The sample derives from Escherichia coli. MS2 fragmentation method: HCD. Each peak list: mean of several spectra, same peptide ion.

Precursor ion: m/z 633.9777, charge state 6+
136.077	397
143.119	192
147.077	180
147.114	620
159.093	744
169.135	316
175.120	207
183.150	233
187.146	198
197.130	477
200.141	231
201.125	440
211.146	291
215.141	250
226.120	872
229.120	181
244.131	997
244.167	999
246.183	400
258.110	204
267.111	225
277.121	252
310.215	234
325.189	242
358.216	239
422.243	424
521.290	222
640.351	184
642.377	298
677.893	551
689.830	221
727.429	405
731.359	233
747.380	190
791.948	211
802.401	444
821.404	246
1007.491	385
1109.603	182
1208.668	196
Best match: EHFFGKYPETAALVADWTDEQIWALNRGGHDPK
Match confidence: 0.60
Interpreted peaks: 136.077 [imm(Y)], 147.114 [y1+], 159.093 [imm(W)], 226.120 [internal TAA-H2O], 244.131 [internal TAA], 244.167 [y2+], 267.111 [b2+], 689.830 [b12++], 802.401 [y14-NH3++]